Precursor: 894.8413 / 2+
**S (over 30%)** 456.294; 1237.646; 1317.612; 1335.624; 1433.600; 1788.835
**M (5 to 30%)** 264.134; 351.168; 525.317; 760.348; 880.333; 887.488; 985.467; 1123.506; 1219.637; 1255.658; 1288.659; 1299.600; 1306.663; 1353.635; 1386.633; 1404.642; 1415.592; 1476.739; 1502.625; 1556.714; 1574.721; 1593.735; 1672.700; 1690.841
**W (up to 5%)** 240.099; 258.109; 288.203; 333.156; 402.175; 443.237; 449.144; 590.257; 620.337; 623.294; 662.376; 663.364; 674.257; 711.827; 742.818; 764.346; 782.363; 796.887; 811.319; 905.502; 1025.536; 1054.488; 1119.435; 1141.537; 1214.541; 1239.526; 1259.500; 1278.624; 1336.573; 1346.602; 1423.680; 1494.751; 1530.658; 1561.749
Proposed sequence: TSS(ph)PPSS(ph)PQHS(ph)PALR, 50% or T(ph)SSPPSS(ph)PQHS(ph)PALR, 35% or TS(ph)SPPSS(ph)PQHS(ph)PALR, 5%
These differ only in where the modification sits.
From protein: PR domain zinc finger protein 2 (PRDM2, Q13029); Location: 737-751
Assigned peaks under the best match: y2 288.203 | y4 456.294 | y5 623.294 | y6 760.348 | y8 985.467 | y12 1433.600 | y5-98 525.317 | y6-98 662.376 | y8-98 887.488 | y9-98 1054.488 | y12-98 1335.624 | y12-18 1415.592 | y13-98 1502.625 | b3-98 258.109 | int(SS(ph)PP) 449.144 | int(PPSS(ph)PQ) 674.257

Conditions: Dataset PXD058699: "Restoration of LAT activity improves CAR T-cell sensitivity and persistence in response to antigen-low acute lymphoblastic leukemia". The specimen is from Homo sapiens. Protease: trypsin. The data come from Q Exactive HF-X. Peaks come from MaxQuant's processed lists, in which most multiply charged fragments are given as 1+.